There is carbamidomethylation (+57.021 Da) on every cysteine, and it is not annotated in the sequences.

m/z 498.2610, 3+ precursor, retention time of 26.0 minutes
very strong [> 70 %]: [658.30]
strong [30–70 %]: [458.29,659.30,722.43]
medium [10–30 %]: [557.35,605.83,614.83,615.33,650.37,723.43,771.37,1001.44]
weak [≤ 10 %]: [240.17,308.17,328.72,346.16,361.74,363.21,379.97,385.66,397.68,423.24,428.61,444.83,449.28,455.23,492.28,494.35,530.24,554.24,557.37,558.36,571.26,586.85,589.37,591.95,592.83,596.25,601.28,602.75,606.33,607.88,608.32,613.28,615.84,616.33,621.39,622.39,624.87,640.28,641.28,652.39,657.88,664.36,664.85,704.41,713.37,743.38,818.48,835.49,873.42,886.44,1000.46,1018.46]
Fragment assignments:
621.39,y5
722.43,y6
361.74,y6^2
835.49,y7
624.87,y11^2
530.24,b4
601.28,b5
658.30,b6
771.37,b7
1001.44,b9
614.83,b11^2
664.36,b12^2
640.28,b6-H2O
605.83,b11-H2O^2
659.30,b6 iso1
723.43,y6 iso1
Suggested sequence: DEREAGITEKVVF
ID confidence: near certain
Modifications: none
Calculated monoisotopic mass: 1491.7569 Da
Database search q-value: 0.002
From protein: Triosephosphate isomerase (TPI1, P60174)
Residues: 133-145
Taxon: Homo sapiens
Residues the ladder does not order: D1-E2, R3-E4, K10-V11

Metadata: This one is from Homo sapiens. The sample: material: neural retina; clinical group: healthy (no visual impairment). The protein sample was treated with chymotrypsin for digestion. Spectra were acquired on timsTOF Pro 2. Fragment m/z values are accurate only to about 0.5.